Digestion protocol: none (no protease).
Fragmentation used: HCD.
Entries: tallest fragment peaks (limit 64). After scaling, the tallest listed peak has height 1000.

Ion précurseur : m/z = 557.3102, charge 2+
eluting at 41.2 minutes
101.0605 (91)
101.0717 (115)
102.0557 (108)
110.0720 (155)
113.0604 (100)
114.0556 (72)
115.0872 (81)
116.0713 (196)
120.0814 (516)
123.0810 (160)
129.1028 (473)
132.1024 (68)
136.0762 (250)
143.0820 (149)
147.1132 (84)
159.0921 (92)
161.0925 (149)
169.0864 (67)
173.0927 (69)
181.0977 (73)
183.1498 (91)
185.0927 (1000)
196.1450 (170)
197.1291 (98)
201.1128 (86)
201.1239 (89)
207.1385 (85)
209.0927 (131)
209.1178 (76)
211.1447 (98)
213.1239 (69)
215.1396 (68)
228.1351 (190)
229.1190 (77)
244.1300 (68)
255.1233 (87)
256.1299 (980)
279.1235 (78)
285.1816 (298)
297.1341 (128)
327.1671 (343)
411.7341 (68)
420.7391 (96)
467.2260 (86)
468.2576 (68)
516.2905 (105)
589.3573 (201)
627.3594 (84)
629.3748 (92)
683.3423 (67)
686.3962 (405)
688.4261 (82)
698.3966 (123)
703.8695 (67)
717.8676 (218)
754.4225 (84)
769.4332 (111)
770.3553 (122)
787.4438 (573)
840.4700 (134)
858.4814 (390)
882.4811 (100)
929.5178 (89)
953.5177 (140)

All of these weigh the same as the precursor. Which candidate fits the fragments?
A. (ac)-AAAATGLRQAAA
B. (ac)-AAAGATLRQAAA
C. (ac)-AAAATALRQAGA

Candidate A. b and y ions matched in the spectrum: 14 for A, 11 for B and 8 for C.

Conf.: 99%
Peak assignments: y2 (161.0925), y5 (516.2905), y6 (629.3748), y7 (686.3962), y8 (787.4438), y9 (858.4814), y10 (929.5178), b1 (114.0556), b2 (185.0927), b3 (256.1299), b4 (327.1671), b8 (754.4225), b9 (882.4811), b10 (953.5177), y2-H2O (143.0820), y8-H2O (769.4332), y9-H2O (840.4700), y9-H2O++ (420.7391), b6-H2O (467.2260), b10-H2O++ (468.2576), a3 (228.1351), int(AT) (173.0927), int(AAT) (244.1300), immonium Q (101.0717)